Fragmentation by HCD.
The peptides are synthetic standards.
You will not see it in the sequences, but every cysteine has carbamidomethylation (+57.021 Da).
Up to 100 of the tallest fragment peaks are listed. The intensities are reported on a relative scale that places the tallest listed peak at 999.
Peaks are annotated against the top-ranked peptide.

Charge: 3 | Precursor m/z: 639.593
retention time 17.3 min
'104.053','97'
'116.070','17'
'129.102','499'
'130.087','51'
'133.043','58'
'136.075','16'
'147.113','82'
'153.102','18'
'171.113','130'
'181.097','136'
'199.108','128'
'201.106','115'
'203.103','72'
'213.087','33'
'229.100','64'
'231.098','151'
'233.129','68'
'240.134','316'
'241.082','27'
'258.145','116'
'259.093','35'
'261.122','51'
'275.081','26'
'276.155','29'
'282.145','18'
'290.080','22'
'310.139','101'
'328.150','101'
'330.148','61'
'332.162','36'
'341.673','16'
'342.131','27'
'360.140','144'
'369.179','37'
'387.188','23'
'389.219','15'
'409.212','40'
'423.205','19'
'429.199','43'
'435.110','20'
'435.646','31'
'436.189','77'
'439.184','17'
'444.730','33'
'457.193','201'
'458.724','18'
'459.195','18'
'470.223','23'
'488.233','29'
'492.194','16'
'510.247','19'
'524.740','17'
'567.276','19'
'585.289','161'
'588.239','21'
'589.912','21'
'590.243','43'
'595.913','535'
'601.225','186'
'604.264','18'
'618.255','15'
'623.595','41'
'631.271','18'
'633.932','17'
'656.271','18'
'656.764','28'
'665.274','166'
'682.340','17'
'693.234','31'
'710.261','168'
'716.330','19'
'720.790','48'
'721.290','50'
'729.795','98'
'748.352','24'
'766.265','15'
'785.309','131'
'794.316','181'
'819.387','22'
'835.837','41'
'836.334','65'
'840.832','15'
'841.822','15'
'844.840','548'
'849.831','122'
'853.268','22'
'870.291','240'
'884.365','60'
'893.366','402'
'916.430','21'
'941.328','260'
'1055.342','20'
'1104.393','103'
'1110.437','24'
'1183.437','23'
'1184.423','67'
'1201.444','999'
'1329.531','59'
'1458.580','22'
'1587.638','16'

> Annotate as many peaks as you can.
y9 1201.44
y13²⁺ 844.84
y14³⁺ 595.91
y1-H2O 129.10
y14²⁺ 893.37
y7 941.33
y6 870.29
int PTEE 457.19
y9²⁺ 601.23
y12²⁺ 794.32
y5 710.26
y10²⁺ 665.27
int PTEEK 585.29
int TE 231.10
int TEE 360.14
int PT-H2O 181.10
y12-H2O²⁺ 785.31
int PT-CO 171.11
int PT 199.11
y2-H2O 258.15
a2 201.11
y8 1104.39
int PTE-H2O 310.14
int PTE 328.15
y11²⁺ 729.80
M immonium 104.05
y1 147.11
y3 436.19
int TE-CO 203.10
int PY-CO 233.13
y9-NH3 1184.42
y13-NH3²⁺ 836.33
b2 229.10
b3 330.15
y14-H2O²⁺ 884.37
y10 1329.53
C(cam) immonium 133.04
y1-NH3 130.09
int PY 261.12
y11-H2O²⁺ M+1 721.29
y11-H2O²⁺ 720.79
y13-H2O²⁺ 835.84
int EEK-H2O 369.18
int PYA 332.16
int EE 259.09
int TE-H2O 213.09
y6²⁺ 435.65
y5-NH3 693.23
int TEEK 488.23
y2 276.16
y10-NH3²⁺ 656.76
int EE-H2O 241.08
int TEE-H2O 342.13
int CN 275.08
y9-H2O 1183.44
int EEK 387.19
int CE 290.08
y6-NH3 853.27
y11 1458.58
b5 588.24
int CNC 435.11
b6 716.33
y10-H2O²⁺ 656.27
b4 459.20
b10²⁺ 604.26
int PTEEKP 682.34
Y immonium 136.08
int PYAC 492.19
y12 1587.64
int KPY 389.22
int PYACNC 766.27

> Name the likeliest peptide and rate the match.
1. MPTEEKPYACNCCEK (confidence 0.99)